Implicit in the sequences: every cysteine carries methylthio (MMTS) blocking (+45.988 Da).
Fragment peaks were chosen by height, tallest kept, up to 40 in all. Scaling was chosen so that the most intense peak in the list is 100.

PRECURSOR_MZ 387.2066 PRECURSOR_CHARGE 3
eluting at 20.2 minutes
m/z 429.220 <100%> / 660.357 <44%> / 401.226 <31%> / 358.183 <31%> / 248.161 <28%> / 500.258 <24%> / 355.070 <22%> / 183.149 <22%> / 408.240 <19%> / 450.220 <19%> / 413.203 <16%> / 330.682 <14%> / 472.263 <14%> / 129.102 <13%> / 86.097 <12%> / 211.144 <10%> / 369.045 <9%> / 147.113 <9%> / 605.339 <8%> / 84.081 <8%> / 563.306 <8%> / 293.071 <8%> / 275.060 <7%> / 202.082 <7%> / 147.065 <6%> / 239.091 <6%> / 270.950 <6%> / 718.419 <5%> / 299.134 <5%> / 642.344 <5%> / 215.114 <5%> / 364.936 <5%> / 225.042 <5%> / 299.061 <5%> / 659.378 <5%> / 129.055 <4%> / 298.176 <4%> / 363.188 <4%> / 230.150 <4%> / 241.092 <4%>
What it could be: {"RSNAAPLSN(+0.98)TK": "secure"}
PTMs: deamidation on N9
Elemental formula: C47H82N16O18
Calculated mass: 1158.5993 Da
Mass error: -1.1 ppm
Share of listed intensity explained: 77%
Backbone bonds with an ion: 8 of 10
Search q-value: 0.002
Protein: PHD finger protein 3 (PHF3, Q92576)
Protein positions: 149-159
Assigned peaks: 84.08: Imm-K-NH3 | 86.10: Imm-L/I | 129.10: y(1)-H2O | 147.11: y(1) | 183.15: internal PL-CO | 202.08: internal SN | 211.14: internal PL | 215.11: b(4)^2 | 230.15: y(2)-H2O | 248.16: y(2) | 298.18: internal PLS | 330.68: y(6)^2 | 358.18: b(3) | 363.19: y(3) | 401.23: a(4) | 413.20: internal PLSN(+0.98) | 429.22: b(4) | 450.22: y(4) | 472.26: a(5) | 500.26: b(5) | 563.31: y(5) | 642.34: y(6)-H2O | 660.36: y(6)

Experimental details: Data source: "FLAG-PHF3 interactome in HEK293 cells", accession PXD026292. In terms of species, the sample is from Homo sapiens. The study identifies PHF3 as a reader of the phosphorylated RNA polymerase II C-terminal domain and a regulator of transcription and mRNA stability. This dataset maps the PHF3 interactome: FLAG-tagged PHF3 was transiently expressed in HEK293T cells and immunoprecipitated with anti-FLAG beads, with empty-vector immunoprecipitations as controls, across several independent experiments. Recorded for this sample: strain: HEK293T; material: cells (anti-FLAG immunoprecipitate); time: 48 h after transfection. Cleaved with trypsin. The measurements used Q Exactive as the mass spectrometer and HCD for fragmentation.